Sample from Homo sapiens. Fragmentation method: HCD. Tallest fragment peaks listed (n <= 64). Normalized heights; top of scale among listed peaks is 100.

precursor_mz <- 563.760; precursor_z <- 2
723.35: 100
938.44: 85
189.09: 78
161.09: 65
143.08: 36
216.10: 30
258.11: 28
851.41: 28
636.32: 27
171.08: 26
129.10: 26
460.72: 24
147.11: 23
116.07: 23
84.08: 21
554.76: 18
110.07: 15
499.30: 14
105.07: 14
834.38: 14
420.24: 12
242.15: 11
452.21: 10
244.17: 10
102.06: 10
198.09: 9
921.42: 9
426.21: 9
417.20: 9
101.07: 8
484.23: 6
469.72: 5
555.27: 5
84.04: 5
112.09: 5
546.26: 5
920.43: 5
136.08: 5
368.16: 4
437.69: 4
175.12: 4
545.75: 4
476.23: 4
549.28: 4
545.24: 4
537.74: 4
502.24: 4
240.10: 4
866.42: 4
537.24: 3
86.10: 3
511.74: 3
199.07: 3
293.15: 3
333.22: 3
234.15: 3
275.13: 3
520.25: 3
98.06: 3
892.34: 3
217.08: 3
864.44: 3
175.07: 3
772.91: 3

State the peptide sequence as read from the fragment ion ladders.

With a charge of 2+, the precursor at m/z 563.760 amounts to 1125.505 Da as a neutral molecule.

Here is the y series, read from the C-terminus and starting from water plus a proton (19.018):
y1 147.11: +128.09 = K
y3 333.22: +186.11 = a gap that may be S + V (this step gives no order)
y4 420.24: +87.02 = S
y5 549.28: +129.04 = E
y6 636.32: +87.04 = S
y7 723.35: +87.03 = S
y8 851.41: +128.06 = Q
y9 938.44: +87.03 = S
From the final y ion to the full peptide (MH+): 188.07 = a gap that may be G + M, or S + T (this step gives no order)

So far the sequence reads <gap 188.07>SQSSES<gap 186.11>K, with masses in place of the unread parts.

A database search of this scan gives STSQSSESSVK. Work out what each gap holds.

188.07 Da is ST, whose residues add up to 188.080.
186.11 Da is SV, whose residues add up to 186.100.
Whole peptide: calculated 1125.515 Da, measured 1125.505.

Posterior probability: 90%
Peak labels:
| m/z | ion |
|---|---|
| 723.35 | y7 |
| 938.44 | y9 |
| 189.09 | b2 |
| 161.09 | a2 |
| 216.10 | int SQ |
| 258.11 | b3-H2O |
| 851.41 | y8 |
| 636.32 | y6 |
| 171.08 | b2-H2O |
| 129.10 | y1-H2O |
| 460.72 | y9-H2O++ |
| 147.11 | y1 |
| 84.08 | immonium K-NH3 |
| 554.76 | precursor-H2O++ |
| 834.38 | y8-NH3 |
| 420.24 | y4 |
| 102.06 | immonium E |
| 198.09 | int SQ-H2O |
| 921.42 | y9-NH3 |
| 426.21 | y8++ |
| 417.20 | y8-H2O++ |
| 101.07 | immonium Q |
| 469.72 | y9++ |
| 84.04 | immonium E-H2O |
| 920.43 | y9-H2O |
| 549.28 | y5 |
| 511.74 | y10-NH3++ |
| 199.07 | int SE-H2O |
| 333.22 | y3 |
| 520.25 | y10++ |
| 217.08 | int SE |
| 175.07 | int SS |